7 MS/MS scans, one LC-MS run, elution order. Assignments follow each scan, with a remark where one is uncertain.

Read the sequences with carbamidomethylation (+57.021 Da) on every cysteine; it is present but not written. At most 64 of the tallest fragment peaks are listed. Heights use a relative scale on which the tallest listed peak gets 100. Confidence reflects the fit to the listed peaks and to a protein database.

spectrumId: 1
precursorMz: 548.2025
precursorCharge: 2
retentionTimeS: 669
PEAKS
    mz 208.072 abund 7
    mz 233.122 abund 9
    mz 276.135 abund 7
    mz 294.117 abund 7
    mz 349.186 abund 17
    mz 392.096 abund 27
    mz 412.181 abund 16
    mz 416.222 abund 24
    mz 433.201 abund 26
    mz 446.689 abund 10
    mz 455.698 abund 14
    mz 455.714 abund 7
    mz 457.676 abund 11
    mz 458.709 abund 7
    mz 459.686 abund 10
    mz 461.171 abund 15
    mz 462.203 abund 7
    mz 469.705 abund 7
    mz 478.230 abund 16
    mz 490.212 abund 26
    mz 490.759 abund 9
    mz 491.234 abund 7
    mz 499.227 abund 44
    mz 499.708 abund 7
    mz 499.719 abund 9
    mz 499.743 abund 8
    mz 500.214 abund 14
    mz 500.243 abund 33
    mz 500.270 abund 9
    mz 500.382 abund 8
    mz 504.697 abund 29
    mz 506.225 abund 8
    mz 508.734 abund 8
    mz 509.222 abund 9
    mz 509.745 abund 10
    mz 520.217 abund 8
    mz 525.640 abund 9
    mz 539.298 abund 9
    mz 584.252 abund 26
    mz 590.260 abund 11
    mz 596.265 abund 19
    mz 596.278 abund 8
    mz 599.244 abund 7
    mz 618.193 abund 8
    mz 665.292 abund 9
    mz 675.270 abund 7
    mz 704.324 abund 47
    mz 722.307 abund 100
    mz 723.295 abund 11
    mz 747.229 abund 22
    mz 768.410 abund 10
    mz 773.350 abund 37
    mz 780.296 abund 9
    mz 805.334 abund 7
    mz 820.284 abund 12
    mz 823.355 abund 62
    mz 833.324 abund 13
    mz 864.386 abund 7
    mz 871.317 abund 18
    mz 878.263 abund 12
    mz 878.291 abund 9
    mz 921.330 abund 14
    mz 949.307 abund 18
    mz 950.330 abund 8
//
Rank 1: SHS[Phospho]PEEMAK
Conf.: fairly high, 90%
Peak identities: b3-H3PO4 (294.117), y3 (349.186), b3 (392.096), y8-H3PO4^2 (455.714), int. EEMA (461.171), y4 (478.230), precursor-H3PO4^2 (499.227), y8^2 (504.697), b5-H3PO4 (520.217), y5-NH3 (590.260), b5 (618.193), y6 (704.324), b6 (747.229), y7-H3PO4 (773.350), b7-H3PO4 (780.296), y7 (871.317), b7 (878.263), b8 (949.307)

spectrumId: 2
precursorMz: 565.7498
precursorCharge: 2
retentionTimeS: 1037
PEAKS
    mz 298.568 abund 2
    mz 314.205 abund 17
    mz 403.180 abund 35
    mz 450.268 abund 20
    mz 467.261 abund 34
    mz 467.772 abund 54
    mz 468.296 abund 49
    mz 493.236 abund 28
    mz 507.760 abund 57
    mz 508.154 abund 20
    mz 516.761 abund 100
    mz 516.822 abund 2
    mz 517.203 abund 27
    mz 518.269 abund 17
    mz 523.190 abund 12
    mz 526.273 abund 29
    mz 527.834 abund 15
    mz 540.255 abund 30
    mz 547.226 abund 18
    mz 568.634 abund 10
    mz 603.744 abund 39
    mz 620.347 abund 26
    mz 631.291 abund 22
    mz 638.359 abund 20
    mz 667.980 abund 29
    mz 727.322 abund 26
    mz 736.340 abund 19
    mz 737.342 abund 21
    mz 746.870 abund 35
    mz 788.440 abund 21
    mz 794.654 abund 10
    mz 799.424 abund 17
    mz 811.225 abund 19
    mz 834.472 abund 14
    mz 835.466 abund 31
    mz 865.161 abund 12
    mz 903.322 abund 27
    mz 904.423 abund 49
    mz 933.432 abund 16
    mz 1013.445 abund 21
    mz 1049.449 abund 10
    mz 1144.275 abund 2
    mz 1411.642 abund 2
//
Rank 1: KVS[Phospho]ST[Phospho]PPVR
Conf.: medium, 70%
Competing matches: KVS[Phospho]S[Phospho]TPPVR (very low, 25%)
The peaks do not settle the modification site.
Peak identities for the leading candidate: y7-H3PO4^2 (403.180), y4 (468.296), precursor-H3PO4^2 (516.761), y5-H2O (631.291), y6-H3PO4 (638.359), y6 (736.340), y7 (903.322), y8-H3PO4 (904.423)

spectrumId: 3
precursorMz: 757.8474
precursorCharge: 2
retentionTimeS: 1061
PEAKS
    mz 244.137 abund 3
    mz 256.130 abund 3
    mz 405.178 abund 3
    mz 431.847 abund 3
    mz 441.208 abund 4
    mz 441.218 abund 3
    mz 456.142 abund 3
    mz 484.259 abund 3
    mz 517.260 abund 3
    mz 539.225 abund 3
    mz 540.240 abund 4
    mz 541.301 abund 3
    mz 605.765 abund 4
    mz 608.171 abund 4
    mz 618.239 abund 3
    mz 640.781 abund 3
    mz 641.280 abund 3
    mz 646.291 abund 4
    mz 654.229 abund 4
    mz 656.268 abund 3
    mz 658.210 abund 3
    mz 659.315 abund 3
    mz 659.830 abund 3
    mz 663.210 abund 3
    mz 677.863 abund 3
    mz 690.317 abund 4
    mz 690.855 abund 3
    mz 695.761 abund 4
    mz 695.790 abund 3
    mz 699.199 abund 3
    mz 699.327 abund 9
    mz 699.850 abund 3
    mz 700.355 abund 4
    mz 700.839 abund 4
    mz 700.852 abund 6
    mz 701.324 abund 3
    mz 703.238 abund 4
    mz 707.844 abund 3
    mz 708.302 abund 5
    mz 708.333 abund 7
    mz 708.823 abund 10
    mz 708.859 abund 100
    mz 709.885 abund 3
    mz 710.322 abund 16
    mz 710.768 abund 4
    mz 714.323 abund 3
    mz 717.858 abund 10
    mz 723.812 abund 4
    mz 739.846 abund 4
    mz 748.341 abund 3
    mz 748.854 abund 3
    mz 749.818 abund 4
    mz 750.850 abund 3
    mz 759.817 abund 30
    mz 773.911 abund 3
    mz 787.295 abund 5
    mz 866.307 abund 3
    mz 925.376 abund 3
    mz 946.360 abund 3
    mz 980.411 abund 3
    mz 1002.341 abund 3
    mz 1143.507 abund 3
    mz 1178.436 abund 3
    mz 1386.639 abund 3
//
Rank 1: RSQS[Phospho]DTAVNVTTR
Conf.: medium, 80%
Peak identities: b2 (244.137), b4-H3PO4 (441.218), b5 (654.229), precursor-H3PO4^2 (708.859), precursor-H2O^2 (748.854), b8 (925.376), y10 (1143.507)

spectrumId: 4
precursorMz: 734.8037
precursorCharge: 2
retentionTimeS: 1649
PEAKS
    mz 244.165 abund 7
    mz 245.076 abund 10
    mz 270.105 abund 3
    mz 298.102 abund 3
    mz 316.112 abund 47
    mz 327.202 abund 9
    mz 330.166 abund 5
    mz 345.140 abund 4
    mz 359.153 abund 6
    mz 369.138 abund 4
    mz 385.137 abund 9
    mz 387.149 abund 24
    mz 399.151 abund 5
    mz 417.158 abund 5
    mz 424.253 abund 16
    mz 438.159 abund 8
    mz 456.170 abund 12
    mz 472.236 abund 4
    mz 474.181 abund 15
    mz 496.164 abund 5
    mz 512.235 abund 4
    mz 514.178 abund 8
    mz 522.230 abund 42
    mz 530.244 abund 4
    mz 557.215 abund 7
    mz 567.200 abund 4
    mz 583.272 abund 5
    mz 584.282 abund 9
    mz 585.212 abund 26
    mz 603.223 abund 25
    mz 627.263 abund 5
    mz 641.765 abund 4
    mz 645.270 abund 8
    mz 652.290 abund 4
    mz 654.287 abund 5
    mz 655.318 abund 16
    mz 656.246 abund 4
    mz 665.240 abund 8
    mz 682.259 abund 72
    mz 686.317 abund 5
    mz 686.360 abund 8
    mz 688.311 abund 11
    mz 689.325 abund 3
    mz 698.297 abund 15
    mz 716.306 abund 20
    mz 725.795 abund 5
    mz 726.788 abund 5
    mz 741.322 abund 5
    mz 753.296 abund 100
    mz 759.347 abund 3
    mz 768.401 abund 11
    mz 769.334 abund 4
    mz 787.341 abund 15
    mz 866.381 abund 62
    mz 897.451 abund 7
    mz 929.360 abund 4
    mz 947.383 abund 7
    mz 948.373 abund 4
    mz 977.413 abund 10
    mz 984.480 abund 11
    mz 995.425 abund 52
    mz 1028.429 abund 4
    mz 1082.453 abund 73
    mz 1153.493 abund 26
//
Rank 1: ADEASELACPT[Phospho]PK
Conf.: high, 99%
Peak identities: y2 (244.165), int. DE (245.076), b3-H2O (298.102), b3 (316.112), y3-H3PO4 (327.202), int. SEL (330.166), a4 (359.153), b4-H2O (369.138), b4 (387.149), int. EASE (417.158), y4-H3PO4 (424.253), b5-H2O (456.170), b5 (474.181), y4 (522.230), y5-H3PO4 (584.282), b6-H2O (585.212), b6 (603.223), y11^2 (641.765), y6-H3PO4 (655.318), y5-NH3 (665.240), y5 (682.259), a7 (688.311), b7-H2O (698.297), b7 (716.306), precursor-H2O^2 (725.795), y6 (753.296), a8 (759.347), y7-H3PO4 (768.401), b8-H2O (769.334), b8 (787.341), y7 (866.381), y8-H3PO4 (897.451), b9-H2O (929.360), y8-H2O (977.413), y9-H3PO4 (984.480), y8 (995.425), y9 (1082.453), y10 (1153.493)

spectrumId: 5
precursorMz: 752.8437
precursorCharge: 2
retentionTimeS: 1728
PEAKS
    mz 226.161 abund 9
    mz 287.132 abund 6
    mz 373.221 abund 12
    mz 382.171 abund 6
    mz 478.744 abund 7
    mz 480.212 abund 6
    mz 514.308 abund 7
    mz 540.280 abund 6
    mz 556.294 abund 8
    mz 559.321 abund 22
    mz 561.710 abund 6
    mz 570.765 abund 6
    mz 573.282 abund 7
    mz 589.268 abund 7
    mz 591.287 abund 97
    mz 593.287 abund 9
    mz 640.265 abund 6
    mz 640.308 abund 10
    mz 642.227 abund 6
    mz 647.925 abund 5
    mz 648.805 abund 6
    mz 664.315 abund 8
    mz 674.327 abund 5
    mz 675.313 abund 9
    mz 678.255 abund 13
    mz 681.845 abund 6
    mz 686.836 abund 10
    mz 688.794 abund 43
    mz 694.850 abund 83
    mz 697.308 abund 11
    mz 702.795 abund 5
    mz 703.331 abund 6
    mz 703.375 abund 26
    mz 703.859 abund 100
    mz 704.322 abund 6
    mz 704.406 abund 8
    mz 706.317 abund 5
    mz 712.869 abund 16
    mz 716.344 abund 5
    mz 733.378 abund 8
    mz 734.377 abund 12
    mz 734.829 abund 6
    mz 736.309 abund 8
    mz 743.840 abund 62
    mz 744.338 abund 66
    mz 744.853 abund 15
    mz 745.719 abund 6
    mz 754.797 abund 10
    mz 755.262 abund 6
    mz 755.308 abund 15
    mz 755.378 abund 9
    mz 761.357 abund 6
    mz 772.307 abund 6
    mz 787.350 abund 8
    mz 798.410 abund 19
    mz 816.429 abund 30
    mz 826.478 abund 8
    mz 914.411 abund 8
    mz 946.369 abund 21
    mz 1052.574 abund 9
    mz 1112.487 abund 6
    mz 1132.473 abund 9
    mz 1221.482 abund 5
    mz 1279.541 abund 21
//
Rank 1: KPFSVSST[Phospho]PTMSR
Conf.: fairly high, 95%
Peak identities: b3 (373.221), b5 (559.321), y5-H2O (573.282), y5 (591.287), y11^2 (640.265), y6-H3PO4 (674.327), y12^2 (688.794), precursor-H3PO4^2 (703.859), b7-NH3 (716.344), b7 (733.378), precursor-H2O^2 (743.840), precursor-NH3^2 (744.338), y6-NH3 (755.262), y7-H3PO4 (761.357), y6 (772.307), b8-H3PO4 (816.429), b8 (914.411), y8 (946.369), b10 (1112.487), y10 (1132.473), y11 (1279.541)

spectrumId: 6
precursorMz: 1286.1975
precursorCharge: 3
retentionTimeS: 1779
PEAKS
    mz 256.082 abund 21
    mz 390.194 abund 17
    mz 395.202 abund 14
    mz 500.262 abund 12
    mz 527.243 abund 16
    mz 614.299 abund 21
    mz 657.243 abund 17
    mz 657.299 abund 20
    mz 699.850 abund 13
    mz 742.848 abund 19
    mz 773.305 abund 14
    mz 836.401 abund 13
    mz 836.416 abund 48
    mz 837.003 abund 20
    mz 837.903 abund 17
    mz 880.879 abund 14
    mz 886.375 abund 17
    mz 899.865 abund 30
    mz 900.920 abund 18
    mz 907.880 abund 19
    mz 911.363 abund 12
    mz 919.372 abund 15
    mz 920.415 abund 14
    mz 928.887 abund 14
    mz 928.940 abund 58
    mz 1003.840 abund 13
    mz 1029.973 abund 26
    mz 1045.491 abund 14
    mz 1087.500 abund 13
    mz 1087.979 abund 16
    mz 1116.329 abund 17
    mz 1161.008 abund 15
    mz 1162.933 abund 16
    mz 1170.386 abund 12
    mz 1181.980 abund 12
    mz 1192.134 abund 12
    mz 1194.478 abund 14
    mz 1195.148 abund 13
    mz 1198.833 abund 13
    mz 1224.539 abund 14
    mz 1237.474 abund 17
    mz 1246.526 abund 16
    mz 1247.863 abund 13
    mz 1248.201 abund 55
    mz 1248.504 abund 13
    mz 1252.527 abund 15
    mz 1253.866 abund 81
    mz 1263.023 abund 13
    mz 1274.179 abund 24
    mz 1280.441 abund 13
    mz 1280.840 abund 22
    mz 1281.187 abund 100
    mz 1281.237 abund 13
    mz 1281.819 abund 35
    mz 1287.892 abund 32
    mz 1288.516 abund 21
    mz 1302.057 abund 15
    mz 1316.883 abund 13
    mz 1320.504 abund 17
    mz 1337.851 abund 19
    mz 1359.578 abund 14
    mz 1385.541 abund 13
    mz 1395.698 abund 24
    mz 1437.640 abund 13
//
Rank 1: IYYSEETSS[Phospho]DQGNEDEEEPKEVSSSTELHSNEK
Conf.: very low, 30%
Competing matches: IYYSEETS[Phospho]SDQGNEDEEEPKEVSSSTELHSNEK (very low, 25%); IYYSEETSSDQGNEDEEEPKEVSSSTELHS[Phospho]NEK (very low, 10%)
The peaks do not settle the modification site.
Peak identities for the leading candidate: y3 (390.194), b4 (527.243), y5 (614.299), y15^2 (836.416), b7 (886.375), y16^2 (900.920), y18^2 (1029.973), y19^2 (1087.500)

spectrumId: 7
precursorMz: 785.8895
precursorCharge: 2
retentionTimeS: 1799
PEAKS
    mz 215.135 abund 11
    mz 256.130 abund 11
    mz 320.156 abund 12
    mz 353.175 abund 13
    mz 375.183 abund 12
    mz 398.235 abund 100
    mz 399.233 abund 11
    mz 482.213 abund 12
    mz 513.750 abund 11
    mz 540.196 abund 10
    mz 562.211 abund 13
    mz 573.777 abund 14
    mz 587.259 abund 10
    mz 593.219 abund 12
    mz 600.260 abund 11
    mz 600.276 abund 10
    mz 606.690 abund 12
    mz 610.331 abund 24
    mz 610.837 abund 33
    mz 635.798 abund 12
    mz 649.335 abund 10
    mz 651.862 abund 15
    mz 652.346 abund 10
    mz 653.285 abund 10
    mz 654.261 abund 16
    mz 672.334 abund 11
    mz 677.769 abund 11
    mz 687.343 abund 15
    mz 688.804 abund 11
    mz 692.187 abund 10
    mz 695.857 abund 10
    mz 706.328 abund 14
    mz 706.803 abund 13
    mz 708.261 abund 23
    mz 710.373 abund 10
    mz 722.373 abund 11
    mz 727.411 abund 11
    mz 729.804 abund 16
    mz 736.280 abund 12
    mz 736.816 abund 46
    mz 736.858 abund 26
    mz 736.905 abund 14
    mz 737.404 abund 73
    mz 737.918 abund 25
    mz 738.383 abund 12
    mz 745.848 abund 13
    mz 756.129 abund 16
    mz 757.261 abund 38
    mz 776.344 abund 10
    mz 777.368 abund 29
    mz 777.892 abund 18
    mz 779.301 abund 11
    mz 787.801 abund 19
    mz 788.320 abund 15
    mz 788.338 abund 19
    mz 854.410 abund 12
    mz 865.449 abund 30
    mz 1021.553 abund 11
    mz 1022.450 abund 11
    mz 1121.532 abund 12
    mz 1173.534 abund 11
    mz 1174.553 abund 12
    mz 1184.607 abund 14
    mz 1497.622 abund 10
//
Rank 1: IGT[Phospho]PTRPCPLPPGK
Conf.: high, 98%
Peak identities: y4 (398.235), b8^2 (482.213), y11^2 (610.331), y11^2 13C (610.837), b11^2 (635.798), b6 (706.328), precursor-H3PO4^2 (736.905), precursor-NH3^2 (777.368), y8 (865.449), y9 (1021.553), b10 (1173.534)

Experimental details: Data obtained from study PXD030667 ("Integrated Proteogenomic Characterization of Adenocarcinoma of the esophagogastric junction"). The sample was prepared from Homo sapiens. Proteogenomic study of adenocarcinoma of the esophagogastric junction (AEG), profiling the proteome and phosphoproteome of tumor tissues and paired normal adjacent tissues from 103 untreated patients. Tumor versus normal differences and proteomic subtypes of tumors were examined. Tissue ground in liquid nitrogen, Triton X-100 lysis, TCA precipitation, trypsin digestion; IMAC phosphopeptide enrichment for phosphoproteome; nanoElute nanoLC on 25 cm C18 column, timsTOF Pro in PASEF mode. Proteins were cut into peptides with trypsin.